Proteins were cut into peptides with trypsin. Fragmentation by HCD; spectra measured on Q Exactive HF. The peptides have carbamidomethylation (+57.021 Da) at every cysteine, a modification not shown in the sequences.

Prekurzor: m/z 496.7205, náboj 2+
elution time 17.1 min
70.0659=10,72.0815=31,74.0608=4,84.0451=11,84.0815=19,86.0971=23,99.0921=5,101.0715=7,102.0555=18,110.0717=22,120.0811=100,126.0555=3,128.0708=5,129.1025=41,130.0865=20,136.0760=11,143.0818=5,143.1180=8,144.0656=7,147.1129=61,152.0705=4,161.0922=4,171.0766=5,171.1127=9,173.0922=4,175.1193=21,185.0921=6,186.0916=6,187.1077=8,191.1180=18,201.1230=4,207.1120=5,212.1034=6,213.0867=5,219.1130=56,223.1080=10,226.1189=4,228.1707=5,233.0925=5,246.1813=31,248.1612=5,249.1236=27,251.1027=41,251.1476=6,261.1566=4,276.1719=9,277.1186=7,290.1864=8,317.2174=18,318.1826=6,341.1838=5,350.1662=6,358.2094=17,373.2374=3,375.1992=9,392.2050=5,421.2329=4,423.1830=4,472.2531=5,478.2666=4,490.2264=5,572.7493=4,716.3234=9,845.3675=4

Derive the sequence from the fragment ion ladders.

The neutral mass is 991.426 Da for the 2+ precursor at m/z 496.7205.

Reading the y ions from the C-terminus, with water plus a proton (19.018) as the start:
y1 147.1129: +128.0951 = K
y2 261.1566: +114.0437 = N
y3 358.2094: +97.0528 = P
y4 472.2531: +114.0437 = N
y6 716.3234: +244.0703 = a mass that would fit D + E, or M(+15.99) + P
y7 845.3675: +129.0441 = E
From the end of the y ladder to the whole peptide (MH+): 147.07 = F

From these steps alone: FE<gap 244.0703>NPNK.

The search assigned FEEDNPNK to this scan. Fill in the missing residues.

ED weighs 244.070, for the gap of 244.0703.
Total: 991.425 Da calculated, 991.426 Da from the precursor.

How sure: 0.99
Fragment ions: [(70.0659, "immonium P"), (84.0451, "immonium E-18"), (84.0815, "immonium K-17"), (102.0555, "immonium E"), (120.0811, "immonium F"), (129.1025, "y1-18"), (130.0865, "y1-17"), (147.1129, "y1"), (249.1236, "a2"), (261.1566, "y2"), (277.1186, "b2"), (341.1838, "y3-17"), (358.2094, "y3"), (423.1830, "y7^2"), (472.2531, "y4"), (716.3234, "y6"), (845.3675, "y7")]